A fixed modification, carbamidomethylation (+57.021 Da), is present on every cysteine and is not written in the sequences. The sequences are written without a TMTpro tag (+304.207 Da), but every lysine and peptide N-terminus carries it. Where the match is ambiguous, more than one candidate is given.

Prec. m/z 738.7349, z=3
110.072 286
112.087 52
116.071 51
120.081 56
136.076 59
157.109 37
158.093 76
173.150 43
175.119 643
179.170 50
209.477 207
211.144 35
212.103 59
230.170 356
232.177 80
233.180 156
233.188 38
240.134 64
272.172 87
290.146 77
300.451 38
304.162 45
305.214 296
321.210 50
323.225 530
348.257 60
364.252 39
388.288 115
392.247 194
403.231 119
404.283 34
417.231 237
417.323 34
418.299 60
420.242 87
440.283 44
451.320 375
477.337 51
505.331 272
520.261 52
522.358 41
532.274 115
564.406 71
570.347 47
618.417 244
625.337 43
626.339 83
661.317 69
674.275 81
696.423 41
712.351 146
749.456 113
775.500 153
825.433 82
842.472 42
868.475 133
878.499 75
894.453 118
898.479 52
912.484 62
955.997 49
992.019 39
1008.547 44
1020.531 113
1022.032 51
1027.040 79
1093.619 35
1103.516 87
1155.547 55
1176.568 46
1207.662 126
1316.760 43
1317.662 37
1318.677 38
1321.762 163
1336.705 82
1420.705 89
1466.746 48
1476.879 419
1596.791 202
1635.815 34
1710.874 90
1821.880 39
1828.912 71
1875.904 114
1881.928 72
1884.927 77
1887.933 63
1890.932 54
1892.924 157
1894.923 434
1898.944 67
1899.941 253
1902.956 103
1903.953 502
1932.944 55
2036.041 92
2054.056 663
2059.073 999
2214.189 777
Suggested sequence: SLIMEENKEEVER
Estimated probability: 99%
Calculated mass: 2213.1859 Da
Mass error: -1.4 ppm
Share of listed intensity explained: 27%
Backbone bonds with an ion: 12 of 12
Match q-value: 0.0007
From protein: Multimerin-2 (MMRN2, Q9H8L6)
Taxon: Homo sapiens
Precursor neutral mass: 2213.183 Da
Explained peaks: y1 = 175.119, y2 = 304.162, y3 = 403.231, y4 = 532.274, y5 = 661.317, y6 = 1093.619, y7 = 1207.662, y8 = 1336.705, y10 = 1596.791, b1 = 392.247, b2 = 505.331, b3 = 618.417, b4 = 749.456, b5 = 878.499, y1-H2O = 157.109, y1-NH3 = 158.093, a1 = 364.252, a2 = 477.337, prec = 2214.189, imm. R-NH3 = 112.087, cleaved tag = 305.214

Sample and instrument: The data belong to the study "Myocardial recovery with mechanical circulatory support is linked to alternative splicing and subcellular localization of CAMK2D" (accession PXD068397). In terms of species, the sample is from Homo sapiens. Protein digestion was performed with trypsin. Spectra from Q Exactive HF-X. Fragments with a clear isotope pattern were recalculated as singly charged ions.